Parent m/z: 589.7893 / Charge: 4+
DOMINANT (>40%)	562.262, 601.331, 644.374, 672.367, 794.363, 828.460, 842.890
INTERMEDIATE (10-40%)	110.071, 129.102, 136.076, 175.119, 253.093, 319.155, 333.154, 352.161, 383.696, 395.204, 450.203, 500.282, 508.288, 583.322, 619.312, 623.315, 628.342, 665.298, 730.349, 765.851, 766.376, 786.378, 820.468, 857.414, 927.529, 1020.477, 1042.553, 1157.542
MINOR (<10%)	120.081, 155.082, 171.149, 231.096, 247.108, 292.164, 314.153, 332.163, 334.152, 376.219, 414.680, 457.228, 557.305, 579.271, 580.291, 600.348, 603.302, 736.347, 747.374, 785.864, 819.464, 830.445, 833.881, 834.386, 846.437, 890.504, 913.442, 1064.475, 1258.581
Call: LRTETAPGGSQTHYAYDLYGR
Confidence in the match: 0.99
Monoisotopic mass: 2355.1244 Da | Share of listed intensity explained: 63% | Bond coverage: 14 of 20 | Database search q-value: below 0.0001 | Observed mass: 2355.128 Da
Identified fragments: {"110.07": "imm(H)", "136.08": "imm(Y)", "155.08": "internal PG", "175.12": "y1", "231.10": "internal TE", "292.16": "b5-18^2+", "395.20": "y3", "500.28": "b4", "508.29": "y4", "562.26": "y15^3+", "579.27": "y9^2+", "583.32": "b5-18", "601.33": "b5", "623.32": "y5", "644.37": "a6", "672.37": "b6", "765.85": "y13^2+", "786.38": "y6", "794.36": "y14^2+", "833.88": "y15-18^2+", "834.39": "y15-18^2+ isotope", "842.89": "y15^2+", "857.41": "y7", "1020.48": "y8", "1157.54": "y9", "1258.58": "y10"}

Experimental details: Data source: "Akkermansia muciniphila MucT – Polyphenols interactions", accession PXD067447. Derived from Akkermansia muciniphila ATCC BAA-835. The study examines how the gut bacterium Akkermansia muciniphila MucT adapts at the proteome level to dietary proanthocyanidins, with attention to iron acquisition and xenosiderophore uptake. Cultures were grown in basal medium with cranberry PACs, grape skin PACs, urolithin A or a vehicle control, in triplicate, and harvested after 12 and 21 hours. Cell pellets lysed by sonication in Tris buffer, proteins reduced, alkylated and trypsin digested; peptides analysed by nanoLC-MS/MS on an nLC1000 with an Orbitrap Exploris 480. Sample details: strain: MucT (ATCC BAA-835); material: cells; medium: basal medium; treatment: vehicle control; time: 21 h. Protein digestion was performed with trypsin. Acquired on Orbitrap Exploris 480 with HCD.